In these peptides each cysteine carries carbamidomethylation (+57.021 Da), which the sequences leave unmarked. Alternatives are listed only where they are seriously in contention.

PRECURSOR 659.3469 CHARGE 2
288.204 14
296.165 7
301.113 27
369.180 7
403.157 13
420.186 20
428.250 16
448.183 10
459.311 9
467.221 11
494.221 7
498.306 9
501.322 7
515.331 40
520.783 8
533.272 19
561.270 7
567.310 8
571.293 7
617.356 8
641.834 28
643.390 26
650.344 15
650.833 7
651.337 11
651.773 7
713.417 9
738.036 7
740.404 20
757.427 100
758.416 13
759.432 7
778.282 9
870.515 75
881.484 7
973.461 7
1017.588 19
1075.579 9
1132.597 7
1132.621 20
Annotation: 301.113 [b(3)] | 420.186 [a(4)] | 448.183 [b(4)] | 533.272 [a(5)] | 561.270 [b(5)] | 650.344 [p-H2O++] | 650.833 [p-NH3++] | 651.337 [p-NH3++ M+1] | 740.404 [y(6)-NH3] | 757.427 [y(6)] | 870.515 [y(7)] | 1017.588 [y(8)] | 1132.621 [y(9)]
Shortlist:
  QGDFLHFLNVK 90%
Modified residues: none
Chemical formula: C62H92N16O16
Monoisotopic mass: 1316.6877 Da
Precursor mass error: -6.4 ppm
Intensity explained: 53%
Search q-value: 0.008
Protein match: E3 SUMO-protein ligase KIAA1586 (KIAA1586, Q9HCI6)
Taxon: Homo sapiens
Precursor neutral mass: 1316.679 Da
Order not shown by the fragments: Q1-G2, H6-K11

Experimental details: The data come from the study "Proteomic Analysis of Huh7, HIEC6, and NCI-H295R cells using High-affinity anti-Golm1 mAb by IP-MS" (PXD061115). The sample derives from Homo sapiens. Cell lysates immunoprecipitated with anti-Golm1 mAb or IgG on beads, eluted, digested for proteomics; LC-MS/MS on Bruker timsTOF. The peptides come from proteins digested with trypsin. The experiment used Bruker Daltonics timsTOF series as its mass spectrometer.